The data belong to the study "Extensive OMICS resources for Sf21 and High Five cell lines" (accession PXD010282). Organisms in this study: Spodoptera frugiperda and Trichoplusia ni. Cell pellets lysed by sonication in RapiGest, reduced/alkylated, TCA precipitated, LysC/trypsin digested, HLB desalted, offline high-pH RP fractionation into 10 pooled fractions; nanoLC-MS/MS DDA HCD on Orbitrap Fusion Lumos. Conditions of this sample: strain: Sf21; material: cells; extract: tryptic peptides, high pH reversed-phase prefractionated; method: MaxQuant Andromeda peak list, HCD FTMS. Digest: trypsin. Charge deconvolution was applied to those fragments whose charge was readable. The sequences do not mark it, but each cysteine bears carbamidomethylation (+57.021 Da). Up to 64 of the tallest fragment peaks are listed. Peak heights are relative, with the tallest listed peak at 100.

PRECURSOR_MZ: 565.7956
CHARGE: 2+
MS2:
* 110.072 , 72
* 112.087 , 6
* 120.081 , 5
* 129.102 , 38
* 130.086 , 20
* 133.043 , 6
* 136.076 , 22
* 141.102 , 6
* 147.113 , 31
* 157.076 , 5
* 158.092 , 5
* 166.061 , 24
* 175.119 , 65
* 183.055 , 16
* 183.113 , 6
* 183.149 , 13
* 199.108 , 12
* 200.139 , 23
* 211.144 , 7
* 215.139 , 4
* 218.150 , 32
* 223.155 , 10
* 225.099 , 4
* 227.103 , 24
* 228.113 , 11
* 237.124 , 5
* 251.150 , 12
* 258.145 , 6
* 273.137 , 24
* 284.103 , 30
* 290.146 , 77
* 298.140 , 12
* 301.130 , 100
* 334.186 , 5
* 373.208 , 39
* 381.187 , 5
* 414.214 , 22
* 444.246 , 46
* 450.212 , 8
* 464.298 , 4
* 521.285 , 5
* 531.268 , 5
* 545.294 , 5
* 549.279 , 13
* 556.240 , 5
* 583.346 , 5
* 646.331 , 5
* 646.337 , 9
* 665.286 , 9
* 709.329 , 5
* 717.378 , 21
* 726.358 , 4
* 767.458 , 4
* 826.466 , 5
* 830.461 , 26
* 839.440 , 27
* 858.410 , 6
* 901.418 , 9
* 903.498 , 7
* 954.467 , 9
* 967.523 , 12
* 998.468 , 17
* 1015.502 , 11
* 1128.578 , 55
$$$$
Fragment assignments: y_1 = 147.113, y_2 = 218.150, y_4 = 444.246, y_5 = 545.294, y_6 = 646.337, y_7 = 717.378, y_8 = 830.461, y_9 = 967.523, b_2 = 301.130, b_3 = 414.214, y_1-H2O = 129.102, y_1-NH3 = 130.086, y_2-H2O = 200.139, a_2 = 273.137, PEA internal = 298.140, Imm-H = 110.072, Imm-Y = 136.076
First choice: YHLATTPEAK (prob. 99%)
Mods: none
Calculated mass: 1129.5768 Da
Backbone bonds with an ion: 8 of 9
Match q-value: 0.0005
Protein match: 28S ribosomal protein S7, mitochondrial (LOC118264212, A0A2H1VLV9)
Species: Spodoptera frugiperda
Measured neutral mass: 1129.577 Da